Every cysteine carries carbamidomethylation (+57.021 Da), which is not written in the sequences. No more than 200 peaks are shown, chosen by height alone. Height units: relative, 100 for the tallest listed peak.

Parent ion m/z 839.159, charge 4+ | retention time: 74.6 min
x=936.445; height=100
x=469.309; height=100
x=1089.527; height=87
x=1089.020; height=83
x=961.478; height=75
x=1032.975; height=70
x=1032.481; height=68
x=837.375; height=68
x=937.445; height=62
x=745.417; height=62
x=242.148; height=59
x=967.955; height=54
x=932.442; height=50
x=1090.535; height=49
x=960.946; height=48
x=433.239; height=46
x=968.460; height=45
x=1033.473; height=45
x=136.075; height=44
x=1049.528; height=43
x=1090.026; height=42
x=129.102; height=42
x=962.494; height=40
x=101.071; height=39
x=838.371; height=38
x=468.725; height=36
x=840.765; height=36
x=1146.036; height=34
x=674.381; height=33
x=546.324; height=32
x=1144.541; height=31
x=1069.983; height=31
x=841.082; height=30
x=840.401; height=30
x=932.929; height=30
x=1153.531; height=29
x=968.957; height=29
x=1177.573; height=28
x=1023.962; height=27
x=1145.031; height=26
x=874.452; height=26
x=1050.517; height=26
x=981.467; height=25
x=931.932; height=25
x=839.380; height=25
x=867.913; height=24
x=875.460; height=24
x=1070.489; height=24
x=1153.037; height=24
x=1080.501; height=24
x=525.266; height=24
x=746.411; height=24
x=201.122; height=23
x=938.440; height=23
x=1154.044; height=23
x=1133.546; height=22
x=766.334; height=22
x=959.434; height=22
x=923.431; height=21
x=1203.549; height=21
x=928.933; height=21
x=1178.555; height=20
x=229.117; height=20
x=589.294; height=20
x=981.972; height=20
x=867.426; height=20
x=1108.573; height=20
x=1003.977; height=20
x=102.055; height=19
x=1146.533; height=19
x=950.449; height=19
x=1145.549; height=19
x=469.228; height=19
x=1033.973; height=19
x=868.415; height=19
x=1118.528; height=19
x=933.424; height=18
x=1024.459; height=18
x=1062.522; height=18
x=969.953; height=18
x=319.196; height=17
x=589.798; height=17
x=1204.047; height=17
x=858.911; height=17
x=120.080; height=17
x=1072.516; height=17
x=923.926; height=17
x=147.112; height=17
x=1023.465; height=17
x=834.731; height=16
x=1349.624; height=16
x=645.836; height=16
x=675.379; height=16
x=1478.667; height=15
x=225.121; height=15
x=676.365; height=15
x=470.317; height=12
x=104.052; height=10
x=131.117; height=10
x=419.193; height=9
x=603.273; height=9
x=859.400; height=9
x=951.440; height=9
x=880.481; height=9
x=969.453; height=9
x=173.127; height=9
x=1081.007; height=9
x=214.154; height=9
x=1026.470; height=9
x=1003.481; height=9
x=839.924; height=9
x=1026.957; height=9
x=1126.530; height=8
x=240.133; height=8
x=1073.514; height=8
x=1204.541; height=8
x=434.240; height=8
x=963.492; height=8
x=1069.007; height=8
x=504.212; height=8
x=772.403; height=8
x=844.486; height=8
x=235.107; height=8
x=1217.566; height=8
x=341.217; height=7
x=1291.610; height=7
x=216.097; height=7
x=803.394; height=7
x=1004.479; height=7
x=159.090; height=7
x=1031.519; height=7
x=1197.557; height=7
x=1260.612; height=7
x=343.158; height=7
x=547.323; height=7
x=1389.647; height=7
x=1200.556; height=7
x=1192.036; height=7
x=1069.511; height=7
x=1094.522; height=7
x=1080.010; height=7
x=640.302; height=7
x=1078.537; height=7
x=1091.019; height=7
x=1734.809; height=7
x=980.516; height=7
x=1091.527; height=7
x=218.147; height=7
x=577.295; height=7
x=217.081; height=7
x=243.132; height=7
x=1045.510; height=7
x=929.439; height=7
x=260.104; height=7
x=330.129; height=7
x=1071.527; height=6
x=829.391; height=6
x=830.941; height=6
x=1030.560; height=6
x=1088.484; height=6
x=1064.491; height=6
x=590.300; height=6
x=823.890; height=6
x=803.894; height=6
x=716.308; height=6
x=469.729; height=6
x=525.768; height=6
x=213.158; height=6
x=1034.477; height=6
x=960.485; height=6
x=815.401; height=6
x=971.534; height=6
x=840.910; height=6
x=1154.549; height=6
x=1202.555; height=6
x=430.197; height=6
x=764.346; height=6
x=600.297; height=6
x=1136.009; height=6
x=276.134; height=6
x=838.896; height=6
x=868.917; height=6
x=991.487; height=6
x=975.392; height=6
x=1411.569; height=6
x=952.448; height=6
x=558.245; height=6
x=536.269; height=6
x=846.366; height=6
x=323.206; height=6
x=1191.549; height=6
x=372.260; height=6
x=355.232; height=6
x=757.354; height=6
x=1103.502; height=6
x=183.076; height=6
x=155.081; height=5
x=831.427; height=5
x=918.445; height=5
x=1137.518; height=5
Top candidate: MEKDVYAVLQLEAEEKEMQQSEAQINTAK (0.99)
Mods: none
Molecular formula: C142H233N37O52S2
Theoretical neutral mass: 3352.6167 Da
Backbone bonds with an ion: 23 of 28
From protein: Probable ATP-dependent RNA helicase DDX27 (DDX27, Q96GQ7)
Location: 575-603
Species: Homo sapiens
Observed mass: 3352.607 Da
Order not fixed by the main ion series: M1-D4, K16-E17
Annotation: Q immonium 101.071; E immonium 102.055; M immonium 104.052; y_1-H2O 129.102; Y immonium 136.075; y_1 147.112; y_2-NH3 201.122; internal VL 213.158; internal LQ-CO 214.154; internal QS 216.097; internal SE 217.081; y_2 218.147; internal LE-H2O 225.121; internal YA 235.107; internal LQ 242.148; internal LE 243.132; internal MQ 260.104; y_3 319.196; internal EAE 330.129; internal VLQ 341.217; internal LQL 355.232; b_7^2 419.193; y_4 433.239; y_4 M+1 434.240; b_8^2 468.725; b_8^2 M+1 469.228; b_8^2 M+2 469.729; b_4 504.212; b_9^2 525.266; b_9^2 M+1 525.768; y_10-H2O^2 536.269; y_5 546.324; y_5 M+1 547.323; b_10^2 589.294; b_10^2 M+1 589.798; b_10^2 M+2 590.300; y_11-H2O^2 600.297; b_5 603.273; b_11^2 645.836; y_6 674.381; y_6 M+1 675.379; y_7 745.417; b_6 766.334; y_14^2 803.394; y_14^2 M+1 803.894; b_7 837.375; b_7 M+1 838.371; b_7 M+2 839.380; y_15-H2O^2 858.911; y_15-NH3^2 859.400; y_15^2 867.913; y_15^2 M+1 868.415; y_15^2 M+2 868.917; y_8 874.452; y_8 M+1 875.460; b_8-H2O 918.445; y_16-H2O^2 923.431; y_16-H2O^2 M+1 923.926; y_16^2 932.442; b_8 936.445; b_8 M+1 937.445; b_8 M+2 938.440; y_17-NH3^2 959.434; y_9 961.478; y_17^2 967.955; y_17^2 M+1 968.460; y_17^2 M+2 968.957; y_17^2 M+3 969.453; b_17^2 1003.481; b_17^2 M+1 1003.977; b_17^2 M+2 1004.479; y_18-H2O^2 1023.465; y_18-NH3^2 1023.962; y_18-NH3^2 M+1 1024.459; b_9-H2O 1031.519; y_18^2 1032.481; y_18^2 M+1 1032.975; y_18^2 M+2 1033.473; y_18^2 M+3 1033.973; b_9 1049.528; b_18^2 1069.007; b_18^2 M+1 1069.511; y_10-H2O 1071.527; y_10-NH3 1072.516; y_10-NH3 M+1 1073.514; y_19-H2O^2 1080.010; y_19-NH3^2 1080.501; y_19-NH3^2 M+1 1081.007; y_19^2 1089.020; y_19^2 M+1 1089.527; y_19^2 M+2 1090.026; y_19^2 M+3 1090.535; y_20-NH3^2 1144.541; y_20^2 1153.037; y_20^2 M+1 1153.531; b_10 1177.573; y_11-NH3 1200.556; y_15 1734.809

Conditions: Species of origin: Homo sapiens. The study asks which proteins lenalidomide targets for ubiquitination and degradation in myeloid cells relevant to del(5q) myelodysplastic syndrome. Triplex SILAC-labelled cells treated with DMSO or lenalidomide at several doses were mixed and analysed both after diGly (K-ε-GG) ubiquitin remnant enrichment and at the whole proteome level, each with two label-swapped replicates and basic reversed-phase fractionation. Sample details: extract: whole proteome; method: triplex SILAC (light/medium/heavy), basic reversed-phase fractionation, Q Exactive; silac mix: light lenalidomide 1 uM, medium lenalidomide 10 uM, heavy DMSO; fraction: 24. The digest was prepared with trypsin. Fragmentation was carried out by HCD.